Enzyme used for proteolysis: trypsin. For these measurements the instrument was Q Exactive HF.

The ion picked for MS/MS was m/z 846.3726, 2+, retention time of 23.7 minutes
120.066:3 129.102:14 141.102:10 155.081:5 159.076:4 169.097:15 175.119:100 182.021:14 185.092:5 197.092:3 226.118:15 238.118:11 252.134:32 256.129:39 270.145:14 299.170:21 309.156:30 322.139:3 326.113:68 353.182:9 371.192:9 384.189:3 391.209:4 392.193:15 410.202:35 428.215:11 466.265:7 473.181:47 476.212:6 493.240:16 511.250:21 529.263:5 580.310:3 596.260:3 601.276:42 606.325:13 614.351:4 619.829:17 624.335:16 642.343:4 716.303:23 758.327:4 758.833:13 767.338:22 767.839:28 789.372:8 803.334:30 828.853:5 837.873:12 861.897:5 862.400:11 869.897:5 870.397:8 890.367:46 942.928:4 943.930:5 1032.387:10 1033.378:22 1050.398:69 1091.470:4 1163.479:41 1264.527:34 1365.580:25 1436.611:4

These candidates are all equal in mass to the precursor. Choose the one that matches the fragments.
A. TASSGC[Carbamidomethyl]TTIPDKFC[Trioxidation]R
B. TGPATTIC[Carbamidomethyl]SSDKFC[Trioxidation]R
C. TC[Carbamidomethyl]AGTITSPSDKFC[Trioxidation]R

Answer B: TGPATTIC[Carbamidomethyl]SSDKFC[Trioxidation]R. The b and y ion matches total 6 for A, 19 for B and 7 for C.

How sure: 90%
Ions assigned: internal PA-CO 141.102 | internal GP 155.081 | b(2) 159.076 | internal PA 169.097 | y(1) 175.119 | internal GPA 226.118 | b(3)-H2O 238.118 | internal PAT-H2O 252.134 | b(3) 256.129 | internal PAT 270.145 | b(4)-H2O 309.156 | y(2) 326.113 | internal PATT 371.192 | b(5)-H2O 410.202 | b(5) 428.215 | y(3) 473.181 | b(6)-H2O 511.250 | b(6) 529.263 | y(4) 601.276 | a(7) 614.351 | b(7)-H2O 624.335 | b(7) 642.343 | y(5) 716.303 | y(13)-H2O++ 758.327 | y(13)++ 767.338 | y(13)++ iso1 767.839 | y(6) 803.334 | y(7) 890.367 | y(8)-H2O 1032.387 | y(8)-NH3 1033.378 | y(8) 1050.398 | b(11) 1091.470 | y(9) 1163.479 | y(10) 1264.527 | y(11) 1365.580 | y(12) 1436.611